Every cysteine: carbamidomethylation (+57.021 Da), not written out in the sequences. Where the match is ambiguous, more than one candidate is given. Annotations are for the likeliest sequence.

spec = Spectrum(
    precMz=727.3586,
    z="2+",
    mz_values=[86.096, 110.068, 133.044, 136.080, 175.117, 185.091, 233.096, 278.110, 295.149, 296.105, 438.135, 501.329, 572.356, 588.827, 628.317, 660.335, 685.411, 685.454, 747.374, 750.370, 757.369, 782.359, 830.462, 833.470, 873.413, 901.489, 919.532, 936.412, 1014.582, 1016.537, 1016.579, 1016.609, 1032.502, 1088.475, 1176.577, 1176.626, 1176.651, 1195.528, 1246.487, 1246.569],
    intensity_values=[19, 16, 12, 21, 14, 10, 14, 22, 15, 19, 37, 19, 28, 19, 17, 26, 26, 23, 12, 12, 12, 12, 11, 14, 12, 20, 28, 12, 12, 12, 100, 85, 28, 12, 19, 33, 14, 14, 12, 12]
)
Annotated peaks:
175.117 → y1
572.356 → y6
919.532 → y9
1016.579 → y10
1176.626 → y11
278.110 → b2
438.135 → b3
86.096 → immonium L/I
133.044 → immonium C(cam)
Possible identities:
1. YNCPSFLAAALAR [0.90]
PTMs: only the fixed ones
Elemental formula: C65H100N18O18S
Theoretical neutral mass: 1452.7184 Da
Precursor error: -10.8 ppm
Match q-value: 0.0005
Protein: Protein phosphatase 1E (PPM1E, Q8WY54)
Organism: Homo sapiens
Order not fixed by the main ion series: Y1-N2, S5-L7, A8-A12

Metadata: Organism: Homo sapiens. Conditions of this sample: material: induced pluripotent stem cells; strain: 32R1-P32. The proteins were cleaved with trypsin. Tandem mass spectra were obtained on TripleTOF 5600.